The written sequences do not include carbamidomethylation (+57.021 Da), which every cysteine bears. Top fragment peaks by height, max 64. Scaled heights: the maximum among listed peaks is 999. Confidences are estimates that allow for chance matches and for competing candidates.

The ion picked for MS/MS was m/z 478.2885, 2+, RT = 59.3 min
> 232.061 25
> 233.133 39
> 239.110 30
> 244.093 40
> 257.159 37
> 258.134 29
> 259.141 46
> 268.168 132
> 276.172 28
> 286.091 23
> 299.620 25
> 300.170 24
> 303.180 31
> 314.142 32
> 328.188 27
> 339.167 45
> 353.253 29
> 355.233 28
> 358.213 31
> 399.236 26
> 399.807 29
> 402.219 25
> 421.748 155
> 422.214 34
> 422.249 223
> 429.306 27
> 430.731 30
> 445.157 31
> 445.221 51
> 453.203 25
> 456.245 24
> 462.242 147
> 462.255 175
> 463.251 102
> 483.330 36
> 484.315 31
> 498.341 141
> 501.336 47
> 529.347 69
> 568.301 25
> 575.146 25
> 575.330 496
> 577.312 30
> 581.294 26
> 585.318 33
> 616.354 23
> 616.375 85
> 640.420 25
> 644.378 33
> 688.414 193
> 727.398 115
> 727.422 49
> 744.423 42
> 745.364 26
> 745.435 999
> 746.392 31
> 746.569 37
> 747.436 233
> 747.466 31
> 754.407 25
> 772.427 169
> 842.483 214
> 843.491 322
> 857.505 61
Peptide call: LPGILWTR
Assignment confidence: 70%
Close rivals: LPGLLWTR 25%
The I/L forms fit the peaks equally well.
Fragment annotation (best match): 745.44 = y6, 575.33 = y4, 842.48 = y7, 688.41 = y5, 421.75 = y7^2, 462.24 = y3, 268.17 = b3, 445.22 = y3-NH3, 727.42 = y6-H2O, 259.14 = y2-NH3, 276.17 = y2, 300.17 = int(LW)

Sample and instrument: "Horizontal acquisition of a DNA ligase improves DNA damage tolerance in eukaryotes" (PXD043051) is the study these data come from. organism=Adineta vaga. Experimental condition: material: whole animal soluble protein extract. Digestion of the proteins employed trypsin. The instrument used was timsTOF Pro.